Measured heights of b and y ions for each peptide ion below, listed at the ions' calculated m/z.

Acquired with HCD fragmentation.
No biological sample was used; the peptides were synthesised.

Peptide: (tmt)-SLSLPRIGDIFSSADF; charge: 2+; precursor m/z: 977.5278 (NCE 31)
166.086 2 y1
281.113 5 y2
317.202 7 b1
430.286 6 b2
439.182 2 y4
517.318 7 b3
526.214 2 y5
584.848 44 b9++
630.402 12 b4
641.390 4 b10++
673.283 1 y6
714.924 8 b11++
758.440 9 b12++
786.367 2 y7
801.956 15 b13++
837.475 18 b14++
894.988 100 b15++
1168.689 9 b9
1281.773 3 b10
1324.653 13 y12
1428.841 3 b11
1437.737 1 y13
1515.873 1 b12
1524.769 4 y14
1637.853 3 y15

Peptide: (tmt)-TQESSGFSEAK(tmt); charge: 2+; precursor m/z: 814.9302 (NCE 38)
331.218 69 b1
376.276 91 y1
447.313 100 y2
459.276 56 b2
576.355 24 y3
588.319 65 b3
663.387 46 y4
675.351 34 b4
762.383 23 b5
810.456 16 y5
819.405 30 b6
867.477 30 y6
954.509 25 y7
966.473 26 b7
1041.541 36 y8
1053.505 16 b8
1170.584 18 y9
1182.548 30 b9
1253.585 15 b10
1298.643 12 y10

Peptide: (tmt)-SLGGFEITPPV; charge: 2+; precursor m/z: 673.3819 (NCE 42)
215.139 100 y2
312.192 82 y3
317.202 14 b1
430.286 10 b2
487.308 8 b3
544.329 20 b4
691.398 24 b5
820.440 59 b6
933.524 10 b7
1034.572 2 b8

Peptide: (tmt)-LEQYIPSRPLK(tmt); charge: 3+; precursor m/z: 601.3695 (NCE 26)
293.710 6 y3++
343.254 21 b1
376.276 16 y1
463.803 25 y6++
472.297 26 b2
489.360 9 y2
520.345 10 y7++
586.413 78 y3
600.355 21 b3
608.848 100 b8++
665.906 41 y9++
713.916 11 b10++
730.427 54 y10++
763.419 38 b4
876.503 41 b5
926.598 9 y6

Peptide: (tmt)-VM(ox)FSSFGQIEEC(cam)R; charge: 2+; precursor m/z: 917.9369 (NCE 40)
175.119 64 y1
329.239 97 b1
335.150 100 y2
464.192 44 y3
476.274 15 b2
593.235 16 y4
623.342 6 b3
706.319 10 y5
710.374 8 b4
797.406 11 b5
834.377 4 y6
891.399 23 y7
944.475 5 b6
1001.496 5 b7
1038.467 31 y8
1125.499 29 y9
1129.555 7 b8
1212.531 23 y10
1359.600 24 y11

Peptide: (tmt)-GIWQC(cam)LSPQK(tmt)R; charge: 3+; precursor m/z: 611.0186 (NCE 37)
175.119 100 y1
287.192 35 b1
379.248 32 y4++
400.276 75 b2
422.764 26 y5++
479.306 19 y6++
559.321 15 y7++
586.355 71 b3
623.350 27 y8++
714.414 91 b4
716.390 82 y9++
757.488 60 y4
772.932 22 y10++
828.968 58 b10++
844.520 49 y5
874.444 56 b5
957.604 12 y6
987.528 26 b6
1074.560 37 b7
1117.635 27 y7
1245.693 16 y8

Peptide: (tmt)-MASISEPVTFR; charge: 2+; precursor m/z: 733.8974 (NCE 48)
175.119 100 y1
310.182 1 y5++
322.187 24 y2
361.211 78 b1
423.235 13 y3
432.248 54 b2
518.277 3 y9++
519.280 86 b3
522.303 2 y4
619.356 48 y5
632.364 26 b4
719.396 30 b5
748.399 2 y6
835.431 4 y7
848.439 24 b6
945.491 2 b7
948.515 1 y8
1035.547 3 y9
1106.584 4 y10
1292.676 1 b10

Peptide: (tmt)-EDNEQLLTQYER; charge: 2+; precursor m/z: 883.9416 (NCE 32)
175.119 86 y1
304.162 6 y2
359.213 35 b1
467.225 14 y3
474.240 100 b2
595.283 12 y4
696.331 24 y5
717.325 35 b4
809.415 26 y6
845.384 61 b5
922.499 27 y7
958.468 61 b6
1050.558 41 y8
1071.552 39 b7
1172.600 15 b8
1179.600 15 y9
1293.643 58 y10
1300.658 12 b9
1408.670 35 y11
1463.722 6 b10
1592.764 29 b11

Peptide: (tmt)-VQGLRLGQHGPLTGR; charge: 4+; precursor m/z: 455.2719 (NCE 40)
175.119 30 y1
232.140 10 y2
272.166 13 y5++
289.159 3 y8+++
329.239 18 b1
333.188 44 y3
369.206 7 y7++
392.256 23 b5++
406.914 3 b9+++
425.921 3 b10+++
446.272 51 y4
448.798 1 b6++
457.297 10 b2
477.308 29 b7++
514.319 16 b3
541.338 100 b8++
543.325 53 y5
600.346 41 y6
609.867 4 b9++
627.403 7 b4
638.378 7 b10++
681.392 2 y13++
737.405 5 y7
745.421 2 y14++
783.504 1 b5
922.485 2 y9
953.609 7 b7
1081.668 4 b8

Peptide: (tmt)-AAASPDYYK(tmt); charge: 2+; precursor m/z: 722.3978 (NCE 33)
301.207 37 b1
372.244 50 b2
376.276 38 y1
443.282 57 b3
457.745 3 y5++
530.314 100 b4
539.339 22 y2
702.402 95 y3
742.393 76 b6
817.429 7 y4
905.457 11 b7
914.482 94 y5
1001.514 23 y6
1068.520 6 b8
1072.551 17 y7
1143.588 20 y8

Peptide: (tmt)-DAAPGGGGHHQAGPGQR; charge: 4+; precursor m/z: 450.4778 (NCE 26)
175.119 6 y1
229.130 3 y4++
257.640 1 y5++
303.178 1 y2
345.197 10 b1
360.199 3 y3
386.855 1 y12+++
405.862 1 y13+++
416.234 65 b2
425.718 11 y8++
438.213 35 y14+++
457.252 9 y4
487.271 100 b3
494.247 4 y9++
514.273 15 y5
522.758 2 y10++
543.768 1 b10++
551.268 7 y11++
579.779 19 y12++
585.310 23 y6
608.290 76 y13++
641.346 3 b5
656.816 22 y14++
713.369 20 y7
850.428 16 y8

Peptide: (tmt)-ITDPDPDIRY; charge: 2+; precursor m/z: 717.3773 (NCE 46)
182.081 2 y1
338.182 9 y2
343.254 25 b1
444.302 13 b2
451.266 100 y3
559.329 60 b3
566.293 1 y4
656.382 1 b4
663.346 27 y5
771.409 18 b5
875.426 2 y7
983.488 3 b7

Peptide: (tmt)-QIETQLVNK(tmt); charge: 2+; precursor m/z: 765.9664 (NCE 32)
358.229 100 b1
376.276 41 y1
471.313 44 b2
490.319 71 y2
589.387 48 y3
600.355 52 b3
701.403 24 b4
702.471 34 y4
829.462 41 b5
830.530 21 y5
931.577 43 y6
942.546 47 b6
1041.614 40 b7
1060.620 34 y7
1155.657 19 b8
1173.704 46 y8

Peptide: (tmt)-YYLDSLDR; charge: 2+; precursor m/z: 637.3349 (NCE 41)
175.119 100 y1
290.146 5 y2
393.234 36 b1
403.230 4 y3
490.262 63 y4
556.297 33 b2
605.289 6 y5
669.381 12 b3
718.373 4 y6
784.408 52 b4
871.440 13 b5
881.436 8 y7
1099.551 5 b7